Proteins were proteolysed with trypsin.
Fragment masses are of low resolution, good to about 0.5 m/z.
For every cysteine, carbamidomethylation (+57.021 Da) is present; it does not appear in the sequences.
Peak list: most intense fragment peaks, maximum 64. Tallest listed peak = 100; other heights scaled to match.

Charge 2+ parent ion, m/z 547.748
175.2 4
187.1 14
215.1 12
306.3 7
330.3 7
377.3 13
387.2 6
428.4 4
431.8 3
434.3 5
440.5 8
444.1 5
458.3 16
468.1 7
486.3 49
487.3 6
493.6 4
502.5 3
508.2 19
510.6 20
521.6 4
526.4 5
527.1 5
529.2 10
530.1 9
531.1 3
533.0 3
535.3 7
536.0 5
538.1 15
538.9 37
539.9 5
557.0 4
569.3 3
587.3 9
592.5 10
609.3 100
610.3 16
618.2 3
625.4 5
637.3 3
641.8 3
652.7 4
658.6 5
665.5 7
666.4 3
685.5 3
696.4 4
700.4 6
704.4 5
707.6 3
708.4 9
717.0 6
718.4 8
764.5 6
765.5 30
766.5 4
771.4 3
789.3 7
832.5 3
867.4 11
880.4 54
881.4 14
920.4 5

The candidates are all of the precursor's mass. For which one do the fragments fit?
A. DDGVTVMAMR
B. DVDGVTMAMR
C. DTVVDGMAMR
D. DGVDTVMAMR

B, that is, DVDGVTMAMR. Matched b and y ions: 10 for A, 17 for B, 9 for C and 10 for D.

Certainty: 90%
Annotation:
175.2  y1
187.1  a2
215.1  b2
306.3  y2
330.3  b3
377.3  y3
387.2  b4
458.3  a5
486.3  b5
487.3  b5+i
508.2  y4
538.9  parent-H2O^2
569.3  b6-H2O
587.3  b6
609.3  y5
610.3  y5+i
700.4  b7-H2O
708.4  y6
718.4  b7
765.5  y7
766.5  y7+i
771.4  b8-H2O
789.3  b8
880.4  y8
881.4  y8+i
920.4  b9